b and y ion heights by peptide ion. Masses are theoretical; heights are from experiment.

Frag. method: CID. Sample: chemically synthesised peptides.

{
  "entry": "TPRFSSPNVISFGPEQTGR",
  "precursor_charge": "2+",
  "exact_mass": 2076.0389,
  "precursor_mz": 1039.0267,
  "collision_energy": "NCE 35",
  "peaks": [[333.188, 16, "y3"], [355.209, 64, "b3"], [461.247, 234, "y4"], [502.277, 29, "b4"], [546.278, 13, "y10^2"], [550.298, 14, "b10^2"], [589.309, 40, "b5"], [590.289, 21, "y5"], [595.812, 2, "y11^2"], [667.349, 21, "b12^2"], [676.341, 81, "b6"], [687.342, 109, "y6"], [701.360, 8, "y13^2"], [744.363, 271, "y7"], [744.386, 271, "b14^2"], [773.394, 12, "b7"], [788.392, 15, "y15^2"], [808.907, 5, "b15^2"], [887.437, 50, "b8"], [891.432, 146, "y8"], [923.460, 32, "b17^2"], [939.977, 999, "y17^2"], [951.971, 30, "b18^2"], [978.464, 363, "y9"], [986.505, 141, "b9"], [988.503, 271, "y18^2"], [1091.548, 205, "y10"], [1099.589, 213, "b10"], [1186.621, 73, "b11"], [1190.616, 68, "y11"], [1304.659, 24, "y12"], [1333.690, 129, "b12"], [1390.711, 97, "b13"], [1401.712, 293, "y13"], [1487.764, 6, "b14"], [1488.744, 107, "y14"], [1575.776, 111, "y15"], [1616.807, 170, "b15"], [1722.845, 132, "y16"], [1744.865, 17, "b16"], [1878.946, 11, "y17"], [1902.934, 24, "b18"]]
}

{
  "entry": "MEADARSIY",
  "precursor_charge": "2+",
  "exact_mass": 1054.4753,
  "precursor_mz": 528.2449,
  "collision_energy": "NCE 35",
  "peaks": [[182.081, 204, "y1"], [261.090, 435, "b2"], [295.165, 17, "y2"], [332.127, 127, "b3"], [337.650, 11, "b6^2"], [381.166, 20, "b7^2"], [382.197, 19, "y3"], [398.203, 10, "y7^2"], [437.708, 430, "b8^2"], [447.154, 87, "b4"], [462.725, 21, "y8^2"], [518.192, 34, "b5"], [538.298, 69, "y4"], [609.336, 159, "y5"], [674.293, 83, "b6"], [724.362, 227, "y6"], [761.325, 55, "b7"], [795.400, 999, "y7"], [874.409, 589, "b8"], [924.442, 131, "y8"]]
}

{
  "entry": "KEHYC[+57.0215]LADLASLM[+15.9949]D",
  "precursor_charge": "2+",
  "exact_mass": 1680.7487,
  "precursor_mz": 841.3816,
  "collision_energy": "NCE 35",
  "peaks": [[258.145, 14, "b2"], [281.080, 244, "y2"], [394.164, 104, "y3"], [395.204, 63, "b3"], [481.196, 150, "y4"], [509.227, 10, "b8^2"], [552.233, 117, "y5"], [558.267, 109, "b4"], [565.769, 20, "b9^2"], [601.287, 76, "b10^2"], [644.803, 84, "b11^2"], [665.317, 192, "y6"], [701.345, 269, "b12^2"], [718.298, 178, "b5"], [774.863, 999, "b13^2"], [777.334, 24, "y13^2"], [780.344, 96, "y7"], [831.382, 125, "b6"], [851.382, 29, "y8"], [902.419, 255, "b7"], [964.466, 54, "y9"], [1017.446, 388, "b8"], [1124.496, 68, "y10"], [1130.530, 328, "b9"], [1201.567, 612, "b10"], [1287.560, 41, "y11"], [1288.599, 205, "b11"], [1401.683, 280, "b12"], [1424.618, 41, "y12"], [1553.661, 8, "y13"]]
}